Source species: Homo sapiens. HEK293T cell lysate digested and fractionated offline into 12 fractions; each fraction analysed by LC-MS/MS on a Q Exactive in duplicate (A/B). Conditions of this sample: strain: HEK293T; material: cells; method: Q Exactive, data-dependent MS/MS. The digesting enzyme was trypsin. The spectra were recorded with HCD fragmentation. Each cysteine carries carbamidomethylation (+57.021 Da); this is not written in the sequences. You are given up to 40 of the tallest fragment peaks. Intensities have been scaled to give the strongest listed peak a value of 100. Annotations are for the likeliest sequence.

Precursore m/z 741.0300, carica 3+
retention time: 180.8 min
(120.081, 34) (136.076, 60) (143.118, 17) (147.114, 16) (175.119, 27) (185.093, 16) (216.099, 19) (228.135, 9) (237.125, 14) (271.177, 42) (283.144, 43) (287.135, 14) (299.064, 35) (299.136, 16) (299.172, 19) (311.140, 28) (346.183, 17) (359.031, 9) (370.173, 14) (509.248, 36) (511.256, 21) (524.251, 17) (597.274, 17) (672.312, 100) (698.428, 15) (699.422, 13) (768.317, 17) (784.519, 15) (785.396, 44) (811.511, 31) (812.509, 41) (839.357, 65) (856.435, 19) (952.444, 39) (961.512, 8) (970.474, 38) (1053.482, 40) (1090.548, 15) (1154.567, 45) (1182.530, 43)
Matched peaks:
m/z 175.119: y1
m/z 346.183: y3
m/z 509.248: y4
m/z 672.312: y5
m/z 785.396: y6
m/z 856.435: y7
m/z 970.474: y8
m/z 1154.567: y10
m/z 311.140: b2
m/z 597.274: b5
m/z 283.144: a2
m/z 370.173: a3
m/z 185.093: internal-PS
m/z 216.099: internal-SQ
m/z 228.135: internal-LN
m/z 287.135: internal-SQA
m/z 299.136: internal-NPS
m/z 299.172: internal-NAI
m/z 511.256: internal-AIYY
m/z 120.081: immonium F
m/z 136.076: immonium Y
Call: FYSQAIELNPSNAIYYGNR with an M+1 precursor 85%
Modified residues: none
Formula: C101H146N26O31
Theoretical neutral mass: 2219.0647 Da
Explained intensity: 56%
Cleavages seen: 10 of 18
Protein match: Serine/threonine-protein phosphatase 5 (PPP5C, P53041)
Protein's organism: Homo sapiens
Neutral mass: 2220.068 Da (M+1 peak)
Residues the ladder does not order: F1-Y2, S3-A5, I6-N9, P10-S11, G17-N18